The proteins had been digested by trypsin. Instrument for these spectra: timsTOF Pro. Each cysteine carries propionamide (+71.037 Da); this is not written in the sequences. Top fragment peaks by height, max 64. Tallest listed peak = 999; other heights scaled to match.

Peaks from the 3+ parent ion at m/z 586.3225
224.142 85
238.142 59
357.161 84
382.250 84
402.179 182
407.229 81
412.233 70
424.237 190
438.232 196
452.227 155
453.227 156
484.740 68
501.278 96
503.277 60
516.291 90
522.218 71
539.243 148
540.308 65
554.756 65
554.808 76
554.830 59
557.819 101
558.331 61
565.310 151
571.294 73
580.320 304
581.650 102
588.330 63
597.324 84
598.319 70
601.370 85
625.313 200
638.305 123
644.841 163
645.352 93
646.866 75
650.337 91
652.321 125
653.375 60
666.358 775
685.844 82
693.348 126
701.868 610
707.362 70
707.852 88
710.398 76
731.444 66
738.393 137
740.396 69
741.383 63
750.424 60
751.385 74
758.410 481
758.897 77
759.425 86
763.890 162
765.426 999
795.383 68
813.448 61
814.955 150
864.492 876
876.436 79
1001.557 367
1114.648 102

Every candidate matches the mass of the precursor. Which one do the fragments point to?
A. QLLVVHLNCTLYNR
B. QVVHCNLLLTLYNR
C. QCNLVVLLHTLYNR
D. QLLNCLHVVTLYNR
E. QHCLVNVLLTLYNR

It's D: QLLNCLHVVTLYNR. Matched fragment ions of the b and y series: 8 for A, 7 for B, 5 for C, 14 for D and 6 for E.

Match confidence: very strong
Annotation:
m/z 452.23: y_3 +YNR
m/z 565.31: y_4 +L
m/z 666.36: y_5 +T
m/z 765.43: y_6 +V
m/z 864.49: y_7 +V
m/z 1001.56: y_8 +H
m/z 501.28: y_8^2
m/z 1114.65: y_9 +L
m/z 557.82: y_9^2
m/z 644.84: y_10^2 +C
m/z 701.87: y_11^2 +N
m/z 758.41: y_12^2 +L
m/z 814.96: y_13^2 +L
m/z 653.38: b_11^2
m/z 424.24: y_7-NH3^2
m/z 693.35: y_11-NH3^2
m/z 224.14: b_2-H2O
m/z 625.31: b_5-H2O
m/z 738.39: b_6-H2O
m/z 876.44: b_7-NH3
m/z 438.23: b_7-H2O^2
m/z 580.32: precursor-H2O^3
m/z 402.18: internal LNC
m/z 539.24: internal NCLH